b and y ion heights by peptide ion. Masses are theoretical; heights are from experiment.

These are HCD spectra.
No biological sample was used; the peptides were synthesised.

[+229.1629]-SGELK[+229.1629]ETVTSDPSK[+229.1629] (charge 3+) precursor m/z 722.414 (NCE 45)
317.202	9	b1
374.224	7	b2
376.276	29	y1
463.308	16	y2
487.308	9	b5 2+
503.266	41	b3
551.829	15	b6 2+
560.361	100	y3
602.353	12	b7 2+
616.350	15	b4
651.887	3	b8 2+
675.387	3	y4
702.411	3	b9 2+
762.419	3	y5
803.440	7	b11 2+
863.467	6	y6
962.536	2	y7
973.608	4	b5
1063.583	1	y8
1102.651	4	b6
1192.626	2	y9
1203.698	3	b7
1605.874	1	b11

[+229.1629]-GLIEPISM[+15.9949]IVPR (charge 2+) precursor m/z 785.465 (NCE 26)
175.119	6	y1
272.172	27	y2
287.192	12	b1
371.240	6	y3
400.276	49	b2
484.324	3	y4
513.360	49	b3
642.402	100	b4
718.392	11	y6
739.455	18	b5
852.539	11	b6
928.528	68	y8
939.571	5	b7
1057.571	37	y9
1086.607	10	b8
1170.655	28	y10
1199.691	8	b9
1283.739	7	y11
1298.759	23	b10

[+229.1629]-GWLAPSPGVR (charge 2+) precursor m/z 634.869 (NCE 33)
175.119	100	y1
274.187	3	y2
287.192	50	b1
331.209	3	y3
428.262	23	y4
473.271	58	b2
515.294	4	y5
586.355	61	b3
612.346	64	y6
657.392	97	b4
683.383	41	y7
754.445	2	b5
796.468	26	y8
841.477	35	b6
982.547	11	y9
995.551	11	b8
1094.620	12	b9

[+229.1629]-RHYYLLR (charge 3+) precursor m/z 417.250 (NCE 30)
175.119	100	y1
193.639	23	b1 2+
262.169	8	b2 2+
288.203	17	y2
343.700	11	b3 2+
364.211	7	y5 2+
386.271	17	b1
401.287	43	y3
425.232	58	b4 2+
432.740	20	y6 2+
481.774	75	b5 2+
523.330	8	b2
538.316	39	b6 2+
564.350	71	y4
727.414	47	y5
849.457	4	b4
864.473	20	y6
962.541	7	b5

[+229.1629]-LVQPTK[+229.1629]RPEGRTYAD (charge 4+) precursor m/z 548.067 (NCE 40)
134.045	35	y1
205.082	27	y2
343.254	79	b1
427.952	25	b7 3+
442.323	100	b2
454.709	9	y8 2+
503.317	21	b9 3+
522.324	14	b10 3+
532.760	6	y9 2+
540.628	4	y12 3+
563.373	11	b6 2+
570.381	52	b3
583.314	7	y13 3+
616.337	33	y14 3+
682.315	21	y6
810.439	17	y12 2+
908.411	48	y8
924.002	8	y14 2+

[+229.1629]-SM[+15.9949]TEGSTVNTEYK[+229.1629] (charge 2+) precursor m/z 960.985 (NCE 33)
317.202	40	b1
376.276	88	y1
464.238	17	b2
539.339	100	y2
565.285	10	b3
668.382	31	y3
694.328	31	b4
751.349	8	b5
769.429	30	y4
838.381	10	b6
883.472	52	y5
982.541	24	y6
1038.497	13	b8
1083.588	18	y7
1152.540	8	b9
1170.620	11	y8
1227.642	33	y9
1356.684	17	y10
1382.631	10	b11
1457.732	9	y11
1545.694	4	b12
1604.768	2	y12

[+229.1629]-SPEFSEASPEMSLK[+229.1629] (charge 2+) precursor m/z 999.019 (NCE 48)
317.202	100	b1
376.276	58	y1
414.255	4	b2
489.360	14	y2
543.298	43	b3
576.392	15	y3
690.366	15	b4
707.432	8	y4
777.398	13	b5
836.475	2	y5
906.441	13	b6
933.528	6	y6
977.478	5	b7
1020.560	2	y7
1064.510	2	b8

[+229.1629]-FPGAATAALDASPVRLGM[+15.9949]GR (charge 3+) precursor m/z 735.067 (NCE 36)
175.119	11	y1
232.140	9	y2
377.239	100	b1
530.290	66	y10 2+
531.313	9	b3
602.350	11	b4
673.387	20	b5
765.906	6	y15 2+
774.435	11	b6
801.425	3	y16 2+
827.959	3	b15 2+
845.472	14	b7
865.454	6	y18 2+
913.981	49	y19 2+
916.509	23	b8
988.536	3	y9
1015.041	3	b19 2+
1029.593	6	b9
1059.573	6	y10
1144.620	40	b10
1215.657	3	b11
1302.689	3	b12

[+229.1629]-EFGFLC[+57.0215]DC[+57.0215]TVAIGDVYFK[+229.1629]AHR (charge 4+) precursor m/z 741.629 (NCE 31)
175.119	8	y1
359.213	4	b1
525.806	4	y6 2+
563.303	10	b3
575.340	17	y7 2+
632.854	5	y8 2+
661.364	50	y9 2+
710.371	61	b4
717.906	49	y10 2+
753.425	100	y11 2+
802.959	46	y12 2+
823.455	63	b5
853.483	35	y13 2+
933.498	16	y14 2+
983.486	11	b6
991.012	23	y15 2+
1071.027	11	y16 2+
1098.513	18	b7
1258.543	5	b8
1321.721	4	y9
1359.591	6	b9

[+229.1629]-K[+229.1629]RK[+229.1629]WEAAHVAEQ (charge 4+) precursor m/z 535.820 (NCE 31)
147.076	22	y1
276.119	4	y2
347.156	2	y3
519.999	7	b7 3+
565.686	100	b8 3+
598.708	38	b9 3+
622.387	45	b10 3+
665.402	40	b11 3+
779.495	3	b7 2+
848.025	5	b8 2+

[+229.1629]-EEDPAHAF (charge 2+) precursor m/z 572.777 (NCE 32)
166.086	2	y1
237.123	2	y2
359.213	2	b1
374.182	10	y3
454.719	35	b6 2+
488.255	3	b2
490.238	14	b7 2+
542.272	10	y5
603.282	64	b3
700.335	7	b4
771.372	100	b5
908.431	2	b6

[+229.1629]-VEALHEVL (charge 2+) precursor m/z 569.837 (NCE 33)
132.102	2	y1
231.170	2	y2
390.234	54	b5 2+
454.756	100	b6 2+
458.281	2	b2
497.272	2	y4
504.290	21	b7 2+
529.318	7	b3
642.402	34	b4
779.461	4	b5
908.504	1	b6

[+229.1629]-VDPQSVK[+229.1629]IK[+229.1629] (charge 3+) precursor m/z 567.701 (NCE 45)
329.239	21	b1
376.276	47	y1
423.812	4	y3 2+
444.266	100	b2
489.360	22	y2
516.863	5	y5 2+
541.318	3	b3
580.892	4	y6 2+
606.871	5	b7 2+
629.418	27	y7 2+
669.377	7	b4
686.932	2	y8 2+
756.409	9	b5
846.618	6	y3
855.477	6	b6
945.686	3	y4
1032.718	6	y5